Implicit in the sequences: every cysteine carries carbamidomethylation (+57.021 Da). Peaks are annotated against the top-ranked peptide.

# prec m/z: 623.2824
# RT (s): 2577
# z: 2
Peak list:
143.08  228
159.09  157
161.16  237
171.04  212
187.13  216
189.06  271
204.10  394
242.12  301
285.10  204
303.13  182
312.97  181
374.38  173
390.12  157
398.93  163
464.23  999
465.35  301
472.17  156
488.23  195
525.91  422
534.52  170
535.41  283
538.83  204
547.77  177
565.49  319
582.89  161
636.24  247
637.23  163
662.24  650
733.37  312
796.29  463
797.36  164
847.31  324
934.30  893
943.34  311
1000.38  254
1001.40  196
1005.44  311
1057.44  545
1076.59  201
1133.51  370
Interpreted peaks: y2 204.10, y4 464.23, y6 636.24, y7 796.29, y7++ 398.93, y8 943.34, y8++ 472.17, y9 1000.38, y10 1057.44, b2 189.06, b4 303.13, y2-NH3 187.13, b2-H2O 171.04, b4-H2O 285.10, a2 161.16, y4 isotope 465.35, y7 isotope 797.36, y9 isotope 1001.40
ID: STGGFCATPYGK
Chance of being right: 99%
PTMs: only the fixed ones
Formula: C54H80N14O18S
Error: +0.5 ppm
Matched intensity: 46%
Bond coverage: 7 of 11
From protein: Oligopeptidase F (pepF, D6GSG9)
Organism: Filifactor alocis
Measured neutral mass: 1244.550 Da

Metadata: The sample comes from Filifactor alocis. Sample conditions: material: cells; medium: fastidious anaerobe agar; time: 3 days; extract: tryptic digest (PreOmics iST). For digestion, trypsin was used. Spectra were acquired by HCD fragmentation; the instrument was Orbitrap Fusion. MS2 resolution: low (0.5 m/z tolerance).